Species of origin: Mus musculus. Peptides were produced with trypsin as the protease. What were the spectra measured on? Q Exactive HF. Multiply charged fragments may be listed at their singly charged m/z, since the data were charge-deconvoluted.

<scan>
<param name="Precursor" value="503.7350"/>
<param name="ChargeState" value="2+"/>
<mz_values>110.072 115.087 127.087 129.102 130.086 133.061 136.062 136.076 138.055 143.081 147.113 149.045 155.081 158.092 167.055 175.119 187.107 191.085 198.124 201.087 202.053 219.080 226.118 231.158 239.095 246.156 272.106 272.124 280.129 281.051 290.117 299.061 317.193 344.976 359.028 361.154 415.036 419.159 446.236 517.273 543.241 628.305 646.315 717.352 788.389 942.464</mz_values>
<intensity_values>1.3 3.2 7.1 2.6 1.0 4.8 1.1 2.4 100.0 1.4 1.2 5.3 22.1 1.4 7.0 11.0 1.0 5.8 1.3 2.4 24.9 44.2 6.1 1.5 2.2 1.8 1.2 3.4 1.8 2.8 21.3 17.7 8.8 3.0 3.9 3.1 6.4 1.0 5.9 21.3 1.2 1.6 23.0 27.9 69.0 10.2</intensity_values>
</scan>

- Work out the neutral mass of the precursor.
  The calculation (m/z − 1.00728) × 2 returns 1005.455 Da.

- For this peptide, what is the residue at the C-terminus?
  Arginine, written R.

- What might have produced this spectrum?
  AM(ox)AAEAEAAR - 0.99

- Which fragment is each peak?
  - 115.087: internal AA-CO
- 143.081: internal AA
- 155.081: b2-CH4SO
- 158.092: y1-NH3
- 175.119: y1
- 191.085: a2
- 201.087: internal AE
- 219.080: b2
- 226.118: b3-CH4SO
- 246.156: y2
- 272.106: b3-H2O
- 272.124: internal AAE
- 290.117: b3
- 317.193: y3
- 361.154: b4
- 419.159: internal M(ox)AAE
- 446.236: y4
- 517.273: y5
- 628.305: y6-H2O
- 646.315: y6
- 717.352: y7
- 788.389: y8